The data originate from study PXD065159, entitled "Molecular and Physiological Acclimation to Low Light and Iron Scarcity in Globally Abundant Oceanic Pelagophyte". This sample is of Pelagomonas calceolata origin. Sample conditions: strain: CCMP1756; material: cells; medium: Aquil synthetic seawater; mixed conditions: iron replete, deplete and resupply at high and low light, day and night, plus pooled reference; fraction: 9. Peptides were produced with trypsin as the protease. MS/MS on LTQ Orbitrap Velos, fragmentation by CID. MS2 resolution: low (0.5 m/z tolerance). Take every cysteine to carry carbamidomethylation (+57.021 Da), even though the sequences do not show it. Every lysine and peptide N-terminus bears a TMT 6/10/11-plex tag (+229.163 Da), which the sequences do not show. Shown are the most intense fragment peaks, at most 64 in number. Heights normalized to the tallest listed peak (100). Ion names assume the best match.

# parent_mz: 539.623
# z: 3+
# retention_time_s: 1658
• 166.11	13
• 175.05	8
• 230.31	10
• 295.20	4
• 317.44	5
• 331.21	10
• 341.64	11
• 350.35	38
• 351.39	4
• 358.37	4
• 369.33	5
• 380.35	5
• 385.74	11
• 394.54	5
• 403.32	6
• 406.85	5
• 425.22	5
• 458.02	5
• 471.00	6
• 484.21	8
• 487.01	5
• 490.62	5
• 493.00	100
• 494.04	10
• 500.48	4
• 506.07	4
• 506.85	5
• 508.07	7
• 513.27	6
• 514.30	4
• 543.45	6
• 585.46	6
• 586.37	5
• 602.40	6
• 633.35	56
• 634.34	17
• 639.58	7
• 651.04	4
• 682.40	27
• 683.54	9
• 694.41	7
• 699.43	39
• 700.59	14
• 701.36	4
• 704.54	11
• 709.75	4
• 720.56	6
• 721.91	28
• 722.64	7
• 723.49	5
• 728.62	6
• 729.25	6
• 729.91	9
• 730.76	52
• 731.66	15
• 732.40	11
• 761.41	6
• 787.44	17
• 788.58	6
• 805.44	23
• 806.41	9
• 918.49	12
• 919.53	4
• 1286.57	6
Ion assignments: 175.05: y1 +R; 331.21: y2 +R; 166.11: y2^2; 602.40: y5 +AAE; 699.43: y6 +P; 350.35: y6^2; 406.85: y7^2 +L; 493.00: y9^2 +AT; 651.04: y12^2 +SND; 633.35: b4; 805.44: b6 +AT; 403.32: b6^2; 918.49: b7 +L; 1286.57: b11; 721.91: b12^2 +R; 513.27: y4-H2O; 682.40: y6-NH3; 787.44: b6-H2O; 634.34: b4 iso1; 683.54: y6-NH3 iso1; 700.59: y6 iso1; 788.58: b6-H2O iso1; 806.41: b6 iso1; 919.53: b7 iso1
Best match: SSNDATLPAAERR
ID confidence: 0.99
Modified residues: only the fixed ones | Formula: C63[13C]4H114N21[15N]O24 | Share of listed intensity explained: 60% | Organism: Pelagomonas calceolata | Observed mass: 1615.847 Da | Residues whose order the peaks leave open: S2-D4, A5-T6, A9-E11